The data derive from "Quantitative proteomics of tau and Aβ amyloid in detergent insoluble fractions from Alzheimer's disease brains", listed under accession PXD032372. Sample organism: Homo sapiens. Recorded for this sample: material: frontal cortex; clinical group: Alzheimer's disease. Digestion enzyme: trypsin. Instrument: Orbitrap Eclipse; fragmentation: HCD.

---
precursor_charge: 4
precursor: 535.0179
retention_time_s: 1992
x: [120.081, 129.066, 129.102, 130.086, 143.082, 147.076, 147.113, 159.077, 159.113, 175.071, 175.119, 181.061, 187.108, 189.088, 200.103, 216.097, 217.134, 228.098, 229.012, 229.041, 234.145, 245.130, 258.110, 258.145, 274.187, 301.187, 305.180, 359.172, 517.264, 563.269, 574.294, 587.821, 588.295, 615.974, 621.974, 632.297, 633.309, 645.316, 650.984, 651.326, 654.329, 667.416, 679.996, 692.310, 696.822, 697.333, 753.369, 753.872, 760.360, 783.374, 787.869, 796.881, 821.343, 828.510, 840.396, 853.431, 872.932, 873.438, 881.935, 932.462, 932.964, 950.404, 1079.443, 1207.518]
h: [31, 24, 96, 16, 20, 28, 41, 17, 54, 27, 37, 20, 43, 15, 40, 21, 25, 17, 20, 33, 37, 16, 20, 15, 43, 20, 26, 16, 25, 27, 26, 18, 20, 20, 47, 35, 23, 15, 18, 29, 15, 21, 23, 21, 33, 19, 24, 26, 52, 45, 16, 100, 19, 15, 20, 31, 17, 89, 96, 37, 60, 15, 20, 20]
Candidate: VSSTGLSLK[+57.0215]KEEEEEEASK - tentative, 60% or VSSTGLSLKK[+57.0215]EEEEEEASK - doubtful, 25% or something else - doubtful, 15%
Too few site-determining ions to place the modification firmly.
From protein: Alpha-internexin (INA, Q16352)
Protein positions: 439-457
Observed mass: 2136.042 Da
Explained peaks for the leading candidate:
- 796.881: y13++
- 881.935: y15++
- 129.102: y1-H2O+
- 873.438: y15-NH3++
- 932.964: y16++ isotope
- 159.113: a2+
- 621.974: y16+++
- 187.108: b2+
- 147.113: y1+
- 234.145: y2+
- 932.462: y16++
- 696.822: y11++
- 853.431: y14++
- 147.076: internal SS-CO
- 175.071: internal SS
- 563.269: y5+
- 753.872: y12++ isotope
- 305.180: y3+
- 753.369: y12++
- 679.996: y18+++
- 692.310: y6+
- 588.295: y15+++
- 1079.443: y9+
- 1207.518: y10+
- 821.343: y7+
- 650.984: y17+++
- 159.077: internal TG
- 872.932: y15-H2O++
- 130.086: y1-NH3+
- 787.869: y13-H2O++
- 950.404: y8+
- 258.145: internal KE
- 189.088: internal ST